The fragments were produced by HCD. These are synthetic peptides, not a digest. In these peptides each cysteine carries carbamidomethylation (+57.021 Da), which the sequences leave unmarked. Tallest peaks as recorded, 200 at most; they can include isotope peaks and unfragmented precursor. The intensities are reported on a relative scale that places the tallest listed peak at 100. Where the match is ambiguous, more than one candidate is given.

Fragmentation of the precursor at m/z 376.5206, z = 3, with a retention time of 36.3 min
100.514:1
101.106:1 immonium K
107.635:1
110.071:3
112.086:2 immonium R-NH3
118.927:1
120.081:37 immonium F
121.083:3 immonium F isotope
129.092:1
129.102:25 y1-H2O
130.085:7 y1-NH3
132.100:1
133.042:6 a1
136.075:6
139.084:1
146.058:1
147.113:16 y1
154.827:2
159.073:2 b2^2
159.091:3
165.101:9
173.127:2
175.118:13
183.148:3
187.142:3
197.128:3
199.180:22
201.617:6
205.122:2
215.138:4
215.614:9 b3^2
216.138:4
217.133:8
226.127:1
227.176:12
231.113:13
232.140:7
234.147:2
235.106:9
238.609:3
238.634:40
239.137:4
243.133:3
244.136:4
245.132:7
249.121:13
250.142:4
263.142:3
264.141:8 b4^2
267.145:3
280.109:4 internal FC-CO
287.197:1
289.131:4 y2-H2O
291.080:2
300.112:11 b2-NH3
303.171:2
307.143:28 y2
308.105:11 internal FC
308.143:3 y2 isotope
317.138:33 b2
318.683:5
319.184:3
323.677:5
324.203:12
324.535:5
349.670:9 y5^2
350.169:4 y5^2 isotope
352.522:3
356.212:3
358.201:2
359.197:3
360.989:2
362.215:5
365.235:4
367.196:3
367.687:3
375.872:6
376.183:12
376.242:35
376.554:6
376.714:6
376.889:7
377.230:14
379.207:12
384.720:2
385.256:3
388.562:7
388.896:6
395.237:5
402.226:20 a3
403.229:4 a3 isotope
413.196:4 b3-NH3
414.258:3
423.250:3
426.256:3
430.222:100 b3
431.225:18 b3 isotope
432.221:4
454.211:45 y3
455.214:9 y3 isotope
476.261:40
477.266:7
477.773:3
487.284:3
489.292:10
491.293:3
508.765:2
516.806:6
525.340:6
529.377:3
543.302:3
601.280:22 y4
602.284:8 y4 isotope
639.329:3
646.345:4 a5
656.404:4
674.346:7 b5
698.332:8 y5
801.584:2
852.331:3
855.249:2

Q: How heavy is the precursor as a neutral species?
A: With 1.00728 as the proton mass, (m/z − 1.00728) × 3 = 1126.540 Da.

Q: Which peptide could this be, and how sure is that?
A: CRLPFFCK
Estimated probability: 99%

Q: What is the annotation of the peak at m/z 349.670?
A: m/z 349.670 is labelled y5^2, which refers to the last 5 residues (PFFCK), charge 2+.

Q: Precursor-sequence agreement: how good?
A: Calculated m/z 376.5211 implies an error of -1.4 ppm.

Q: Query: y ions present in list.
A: y1, y2, y3, y4 and y5.